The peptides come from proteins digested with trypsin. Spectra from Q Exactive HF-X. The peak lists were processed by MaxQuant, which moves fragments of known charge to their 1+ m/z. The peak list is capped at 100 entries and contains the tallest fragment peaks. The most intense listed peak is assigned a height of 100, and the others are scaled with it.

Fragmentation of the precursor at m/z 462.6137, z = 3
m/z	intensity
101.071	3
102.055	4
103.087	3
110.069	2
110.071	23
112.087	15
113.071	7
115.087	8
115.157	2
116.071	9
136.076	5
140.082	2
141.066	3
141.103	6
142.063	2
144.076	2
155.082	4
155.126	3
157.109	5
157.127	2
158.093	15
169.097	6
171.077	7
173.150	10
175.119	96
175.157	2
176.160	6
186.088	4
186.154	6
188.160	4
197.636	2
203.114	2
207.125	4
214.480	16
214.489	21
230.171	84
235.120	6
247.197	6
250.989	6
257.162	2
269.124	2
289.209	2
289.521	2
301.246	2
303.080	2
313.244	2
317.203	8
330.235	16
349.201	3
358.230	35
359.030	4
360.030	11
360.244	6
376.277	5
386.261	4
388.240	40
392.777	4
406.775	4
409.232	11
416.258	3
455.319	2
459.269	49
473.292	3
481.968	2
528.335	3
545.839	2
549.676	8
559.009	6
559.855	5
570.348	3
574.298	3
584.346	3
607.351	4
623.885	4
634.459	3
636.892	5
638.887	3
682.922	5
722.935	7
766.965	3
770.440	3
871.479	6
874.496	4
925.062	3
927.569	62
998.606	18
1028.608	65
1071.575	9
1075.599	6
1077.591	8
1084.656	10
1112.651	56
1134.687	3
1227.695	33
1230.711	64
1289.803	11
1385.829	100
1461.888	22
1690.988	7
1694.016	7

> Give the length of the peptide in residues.
8 residues in total.

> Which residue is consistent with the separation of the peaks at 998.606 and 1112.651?
Gap: 114.045 | Match: asparagine (N) | Residue mass: 114.043

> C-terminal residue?
Arginine (R)

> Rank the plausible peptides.
[TMT6plex]-QPK[TMT6plex]DANVR
How sure: very strong
Alternatives: none

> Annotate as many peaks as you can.
101.071 imm(Q), 112.087 imm(R-NH3), 157.109 y1-H2O, 158.093 y1-NH3, 175.119 y1, 230.171 tag ion, 257.162 y2-NH3, 330.235 a1, 358.230 b1, 406.775 b3 2+, 459.269 y4, 570.348 int PK[TMT6plex]D, 574.298 y5, 927.569 b4, 998.606 b5, 1028.608 y7, 1084.656 a6, 1112.651 b6, 1385.829 prec